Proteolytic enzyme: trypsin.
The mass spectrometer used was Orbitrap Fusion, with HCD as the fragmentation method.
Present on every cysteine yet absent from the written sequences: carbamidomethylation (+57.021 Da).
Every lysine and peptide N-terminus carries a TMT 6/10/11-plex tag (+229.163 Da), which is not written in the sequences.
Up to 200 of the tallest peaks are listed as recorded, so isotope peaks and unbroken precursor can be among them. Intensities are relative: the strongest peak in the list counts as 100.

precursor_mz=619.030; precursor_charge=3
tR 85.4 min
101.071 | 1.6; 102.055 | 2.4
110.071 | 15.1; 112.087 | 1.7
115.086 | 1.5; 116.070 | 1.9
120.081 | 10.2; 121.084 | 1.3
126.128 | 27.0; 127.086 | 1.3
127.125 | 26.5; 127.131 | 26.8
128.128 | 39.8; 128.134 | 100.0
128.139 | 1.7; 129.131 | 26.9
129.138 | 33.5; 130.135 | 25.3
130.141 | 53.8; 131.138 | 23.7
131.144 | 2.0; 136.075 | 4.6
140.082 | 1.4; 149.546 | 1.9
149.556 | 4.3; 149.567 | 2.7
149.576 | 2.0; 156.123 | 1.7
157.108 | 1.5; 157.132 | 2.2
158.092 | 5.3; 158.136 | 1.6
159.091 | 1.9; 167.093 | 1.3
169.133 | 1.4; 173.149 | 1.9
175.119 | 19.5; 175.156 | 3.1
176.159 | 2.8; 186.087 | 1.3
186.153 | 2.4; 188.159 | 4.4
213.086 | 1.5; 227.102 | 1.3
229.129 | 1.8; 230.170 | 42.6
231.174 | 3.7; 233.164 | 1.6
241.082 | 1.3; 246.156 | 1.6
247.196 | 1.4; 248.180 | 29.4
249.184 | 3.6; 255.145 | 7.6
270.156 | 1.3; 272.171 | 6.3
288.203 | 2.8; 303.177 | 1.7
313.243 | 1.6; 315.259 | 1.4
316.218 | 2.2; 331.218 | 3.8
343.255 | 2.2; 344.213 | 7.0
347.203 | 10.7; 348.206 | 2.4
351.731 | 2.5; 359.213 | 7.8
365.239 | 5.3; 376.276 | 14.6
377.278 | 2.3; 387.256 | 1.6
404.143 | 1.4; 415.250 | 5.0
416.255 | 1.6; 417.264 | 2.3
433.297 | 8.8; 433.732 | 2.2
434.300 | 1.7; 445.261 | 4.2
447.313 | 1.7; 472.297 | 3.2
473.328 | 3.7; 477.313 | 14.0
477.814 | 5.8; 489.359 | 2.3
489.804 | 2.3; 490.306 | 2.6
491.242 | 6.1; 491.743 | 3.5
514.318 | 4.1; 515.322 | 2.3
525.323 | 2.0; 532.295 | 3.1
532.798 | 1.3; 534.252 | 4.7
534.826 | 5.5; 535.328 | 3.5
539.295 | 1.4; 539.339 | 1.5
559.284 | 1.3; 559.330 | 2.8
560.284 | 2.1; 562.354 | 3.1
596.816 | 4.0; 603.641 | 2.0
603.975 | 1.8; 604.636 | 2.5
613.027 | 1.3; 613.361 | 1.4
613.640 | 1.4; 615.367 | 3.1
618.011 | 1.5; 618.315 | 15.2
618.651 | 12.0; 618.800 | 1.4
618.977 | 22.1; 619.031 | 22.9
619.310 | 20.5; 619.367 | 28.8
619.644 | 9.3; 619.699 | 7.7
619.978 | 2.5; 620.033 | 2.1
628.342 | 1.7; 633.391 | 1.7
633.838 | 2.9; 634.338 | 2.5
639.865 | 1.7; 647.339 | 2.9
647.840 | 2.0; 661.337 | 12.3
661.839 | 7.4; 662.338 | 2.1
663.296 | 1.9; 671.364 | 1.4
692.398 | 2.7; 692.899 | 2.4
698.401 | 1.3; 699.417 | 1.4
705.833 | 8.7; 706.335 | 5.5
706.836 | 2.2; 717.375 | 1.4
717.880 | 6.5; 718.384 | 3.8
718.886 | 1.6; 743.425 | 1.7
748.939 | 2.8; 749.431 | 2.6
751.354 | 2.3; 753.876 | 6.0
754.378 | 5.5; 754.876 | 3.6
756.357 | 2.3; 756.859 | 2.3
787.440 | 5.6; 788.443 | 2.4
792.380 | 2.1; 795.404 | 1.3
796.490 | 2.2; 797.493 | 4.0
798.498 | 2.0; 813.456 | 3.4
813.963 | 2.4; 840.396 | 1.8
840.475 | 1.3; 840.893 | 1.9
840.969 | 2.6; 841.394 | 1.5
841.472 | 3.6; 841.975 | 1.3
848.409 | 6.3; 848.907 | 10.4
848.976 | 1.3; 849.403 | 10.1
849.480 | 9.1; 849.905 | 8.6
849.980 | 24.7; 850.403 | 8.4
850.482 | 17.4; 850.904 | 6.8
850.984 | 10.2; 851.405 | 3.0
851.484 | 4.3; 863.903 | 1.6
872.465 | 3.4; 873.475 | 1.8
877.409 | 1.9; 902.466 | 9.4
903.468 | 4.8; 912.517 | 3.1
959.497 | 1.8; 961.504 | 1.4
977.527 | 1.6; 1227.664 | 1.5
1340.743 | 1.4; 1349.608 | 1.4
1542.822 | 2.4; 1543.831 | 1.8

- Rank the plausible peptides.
  ELSLDDYKGK
Confidence: 0.99
Competing matches: none in contention

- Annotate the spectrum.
  128.134 -> reporter ion, 130.141 -> reporter ion, 230.170 -> intact tag, 128.128 -> reporter ion, 129.138 -> reporter ion, 619.367 -> p+++ 13C, 126.128 -> reporter ion, 129.131 -> reporter ion, 127.131 -> reporter ion, 127.125 -> reporter ion, 130.135 -> reporter ion, 131.138 -> reporter ion, 619.031 -> p+++, 376.276 -> y1, 477.313 -> y4++, 902.466 -> b6, 433.297 -> y2, 359.213 -> b1, 619.699 -> p+++ 13C2, 477.814 -> y4++ 13C, 787.440 -> b5, 534.826 -> y5++, 903.468 -> b6 13C, 136.075 -> imm. Y, 331.218 -> a1, 231.174 -> intact tag 13C, 535.328 -> y5++ 13C, 472.297 -> b2, 559.330 -> b3, 748.939 -> y9++, 692.398 -> y8++, 692.899 -> y8++ 13C, 788.443 -> b5 13C, 102.055 -> imm. E, 377.278 -> y1 13C, 620.033 -> p+++ 13C3, 131.144 -> reporter ion, 434.300 -> y2 13C, 128.139 -> reporter ion, 613.361 -> p-H2O+++ 13C, 613.027 -> p-H2O+++